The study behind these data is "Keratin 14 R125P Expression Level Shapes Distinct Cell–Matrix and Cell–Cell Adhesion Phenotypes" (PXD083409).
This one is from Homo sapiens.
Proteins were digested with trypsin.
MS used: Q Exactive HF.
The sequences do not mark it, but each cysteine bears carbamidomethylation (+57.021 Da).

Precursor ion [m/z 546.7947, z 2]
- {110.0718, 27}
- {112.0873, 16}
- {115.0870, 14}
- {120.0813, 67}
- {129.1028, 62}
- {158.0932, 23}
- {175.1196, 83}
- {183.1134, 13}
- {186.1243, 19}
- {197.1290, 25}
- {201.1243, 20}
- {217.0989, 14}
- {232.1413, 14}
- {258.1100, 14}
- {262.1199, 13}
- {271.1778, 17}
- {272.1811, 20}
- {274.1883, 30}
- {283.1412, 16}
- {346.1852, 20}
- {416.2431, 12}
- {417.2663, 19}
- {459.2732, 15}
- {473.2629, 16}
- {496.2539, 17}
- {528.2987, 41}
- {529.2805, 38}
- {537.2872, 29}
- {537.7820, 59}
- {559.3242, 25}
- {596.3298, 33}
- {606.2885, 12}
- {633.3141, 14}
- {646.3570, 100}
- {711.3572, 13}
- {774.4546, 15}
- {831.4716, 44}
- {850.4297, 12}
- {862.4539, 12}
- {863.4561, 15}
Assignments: y1 175.1196 | y2 274.1883 | y5 559.3242 | y6 646.3570 | y7 774.4546 | y8 831.4716 | y8²⁺ 416.2431 | y9²⁺ 473.2629 | b2 262.1199 | y1-NH3 158.0932 | prec-H2O²⁺ 537.7820 | internal GK 186.1243 | imm(R-NH3) 112.0873 | imm(F) 120.0813
Match: FNGKSGVEVR - 0.99
Modifications: none
Molecular formula: C47H77N15O15
Precursor error: +2.3 ppm
Explained intensity: 49%
Bonds covered: 7 of 9
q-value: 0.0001
Source protein: Laminin subunit alpha-3 (LAMA3, Q16787)
Position in protein: 2393-2402